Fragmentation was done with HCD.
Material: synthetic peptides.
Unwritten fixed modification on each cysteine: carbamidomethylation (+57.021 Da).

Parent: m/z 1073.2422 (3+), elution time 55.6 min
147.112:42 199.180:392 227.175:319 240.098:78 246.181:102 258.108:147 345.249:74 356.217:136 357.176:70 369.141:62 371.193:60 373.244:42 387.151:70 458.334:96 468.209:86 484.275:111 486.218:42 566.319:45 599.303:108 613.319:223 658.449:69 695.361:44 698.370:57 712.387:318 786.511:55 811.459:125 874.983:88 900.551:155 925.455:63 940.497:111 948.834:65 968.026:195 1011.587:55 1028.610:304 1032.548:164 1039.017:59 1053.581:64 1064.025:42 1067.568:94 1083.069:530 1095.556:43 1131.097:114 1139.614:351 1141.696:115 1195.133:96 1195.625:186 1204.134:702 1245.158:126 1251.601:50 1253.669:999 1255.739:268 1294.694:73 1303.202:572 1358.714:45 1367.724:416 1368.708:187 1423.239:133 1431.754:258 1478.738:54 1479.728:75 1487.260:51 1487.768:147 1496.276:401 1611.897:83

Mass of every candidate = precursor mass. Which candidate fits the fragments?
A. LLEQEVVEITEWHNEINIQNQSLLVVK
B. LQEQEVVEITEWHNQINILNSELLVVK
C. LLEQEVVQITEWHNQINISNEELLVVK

It's A: LLEQEVVEITEWHNEINIQNQSLLVVK.

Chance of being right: 0.99
Annotation: 147.112 [y1]; 199.180 [a2]; 227.175 [b2]; 240.098 [internal EQ-H2O]; 246.181 [y2]; 258.108 [internal EQ]; 345.249 [y3]; 356.217 [b3]; 357.176 [internal QEV]; 369.141 [internal EQE-H2O]; 371.193 [internal LEQ]; 387.151 [internal EQE]; 458.334 [y4]; 484.275 [b4]; 486.218 [internal EQEV]; 613.319 [b5]; 658.449 [y6]; 695.361 [b6-NH3]; 712.387 [b6]; 786.511 [y7]; 811.459 [b7]; 874.983 [y15++]; 900.551 [y8]; 925.455 [b15++]; 940.497 [b8]; 968.026 [y16++]; 1011.587 [y9-NH3]; 1028.610 [y9]; 1032.548 [y17++]; 1039.017 [b17++]; 1053.581 [b9]; 1067.568 [precursor-NH3+++]; 1083.069 [y18++]; 1095.556 [b18++]; 1131.097 [y19-NH3++]; 1139.614 [y19++]; 1141.696 [y10]; 1195.133 [y20-H2O++]; 1195.625 [y20-NH3++]; 1204.134 [y20++]; 1245.158 [y21-NH3++]; 1253.669 [y21++]; 1255.739 [y11]; 1294.694 [y22-NH3++]; 1303.202 [y22++]; 1358.714 [y23-H2O++]; 1367.724 [y23++]; 1423.239 [y24-NH3++]; 1431.754 [y24++]; 1487.260 [y25-H2O++]; 1487.768 [y25-NH3++]; 1496.276 [y25++]; 1611.897 [y14]